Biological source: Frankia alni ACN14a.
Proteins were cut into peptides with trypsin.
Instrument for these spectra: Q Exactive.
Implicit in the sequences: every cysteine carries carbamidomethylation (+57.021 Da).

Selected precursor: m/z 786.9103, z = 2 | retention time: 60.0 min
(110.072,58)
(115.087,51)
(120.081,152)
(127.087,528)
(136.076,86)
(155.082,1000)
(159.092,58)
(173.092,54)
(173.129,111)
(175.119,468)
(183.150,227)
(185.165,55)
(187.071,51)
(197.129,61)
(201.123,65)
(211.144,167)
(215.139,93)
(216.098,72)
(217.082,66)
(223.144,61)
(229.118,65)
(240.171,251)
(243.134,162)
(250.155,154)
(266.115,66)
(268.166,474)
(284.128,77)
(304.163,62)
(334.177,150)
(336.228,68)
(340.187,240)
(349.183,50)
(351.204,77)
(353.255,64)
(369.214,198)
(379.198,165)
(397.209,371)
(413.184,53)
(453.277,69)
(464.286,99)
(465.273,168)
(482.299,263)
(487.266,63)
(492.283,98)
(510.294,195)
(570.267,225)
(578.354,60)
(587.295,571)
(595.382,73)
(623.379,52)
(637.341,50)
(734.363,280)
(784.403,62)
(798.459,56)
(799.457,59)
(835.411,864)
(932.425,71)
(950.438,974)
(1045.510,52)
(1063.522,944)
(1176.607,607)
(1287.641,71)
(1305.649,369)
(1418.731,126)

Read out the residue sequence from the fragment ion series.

Neutral mass 1571.806 Da (precursor m/z 786.9103, 2+).

y ladder as read from the C-terminus, with water plus a proton (19.018) as the base:
y1 175.119: +156.101 = R
y2 304.163: +129.044 = E
y4 587.295: +283.132 = a gap consistent with P + W
y5 734.363: +147.068 = F
y6 835.411: +101.048 = T
y7 950.438: +115.027 = D
y8 1063.522: +113.084 = L/I
y9 1176.607: +113.085 = L/I
y10 1305.649: +129.042 = E
y11 1418.731: +113.082 = L/I
Gap between the last y ion and the whole peptide (MH+): 154.08 = a gap consistent with G + P

For the b series, read from the N-terminus and start from a proton (1.007):
b2 155.082: +154.075 = a gap consistent with G + P
b3 268.166: +113.084 = L/I
b4 397.209: +129.043 = E
b5 510.294: +113.085 = L/I
b6 623.379: +113.085 = L/I

From these steps alone: {154.075}LELLDTF{283.132}ER. Each L may be isoleucine.

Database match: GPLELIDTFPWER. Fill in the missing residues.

Gap 154.075 -> GP (154.074)
Gap 283.132 -> PW (283.132)
Peptide mass: 1571.798 Da (calculated).

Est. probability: 0.99
Peaks accounted for: 175.119 [y1]; 304.163 [y2]; 587.295 [y4]; 734.363 [y5]; 835.411 [y6]; 950.438 [y7]; 1063.522 [y8]; 1176.607 [y9]; 1305.649 [y10]; 1418.731 [y11]; 155.082 [b2]; 268.166 [b3]; 397.209 [b4]; 510.294 [b5]; 623.379 [b6]; 570.267 [y4-NH3]; 932.425 [y7-H2O]; 1045.510 [y8-H2O]; 1287.641 [y10-H2O]; 250.155 [b3-H2O]; 379.198 [b4-H2O]; 492.283 [b5-H2O]; 127.087 [a2]; 240.171 [a3]; 369.214 [a4]; 482.299 [a5]; 595.382 [a6]; 183.150 [int(PL-CO)]; 201.123 [int(ID-CO)]; 211.144 [int(PL)]; 215.139 [int(LE-CO)]; 217.082 [int(DT)]; 229.118 [int(ID)]; 243.134 [int(LE)]; 340.187 [int(PLE)]; 413.184 [int(PWE)]; 120.081 [imm F]; 159.092 [imm W]